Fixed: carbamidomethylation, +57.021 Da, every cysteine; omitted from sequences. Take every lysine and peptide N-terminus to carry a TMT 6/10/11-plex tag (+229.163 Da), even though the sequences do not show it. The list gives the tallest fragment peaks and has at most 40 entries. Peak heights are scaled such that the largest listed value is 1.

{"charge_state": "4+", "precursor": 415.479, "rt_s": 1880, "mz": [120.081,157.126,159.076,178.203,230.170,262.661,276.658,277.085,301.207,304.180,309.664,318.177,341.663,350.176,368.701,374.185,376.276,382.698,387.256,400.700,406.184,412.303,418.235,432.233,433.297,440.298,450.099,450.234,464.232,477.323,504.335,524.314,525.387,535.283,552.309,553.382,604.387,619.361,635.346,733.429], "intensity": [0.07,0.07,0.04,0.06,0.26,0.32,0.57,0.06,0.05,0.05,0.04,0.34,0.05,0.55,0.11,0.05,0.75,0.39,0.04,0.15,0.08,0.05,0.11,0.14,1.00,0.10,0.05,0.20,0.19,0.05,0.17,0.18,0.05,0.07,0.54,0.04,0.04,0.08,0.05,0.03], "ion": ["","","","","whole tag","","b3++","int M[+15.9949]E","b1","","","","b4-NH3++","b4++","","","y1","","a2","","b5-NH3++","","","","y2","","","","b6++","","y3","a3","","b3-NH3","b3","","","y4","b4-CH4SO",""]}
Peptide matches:
#1 ANHM[+15.9949]EVLDAGK [0.99]
Modifications: oxidation on M4; Matched intensity: 65%; From protein: Purine nucleoside phosphorylase (Pnp, P23492); Residues whose order the peaks leave open: N2-H3, E5-V6

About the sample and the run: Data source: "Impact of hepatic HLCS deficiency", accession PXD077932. Source organism: Mus musculus. Conditions of this sample: run type: fraction series; material: liver; genotype: Hlcs floxed; time: 24 h fasted; tmt mix: eGFP-injected control and iCre-injected Hlcs liver knockout; fraction: 16. The digestion used trypsin. The mass spectrometer used was Orbitrap Fusion Lumos, with HCD as the fragmentation method.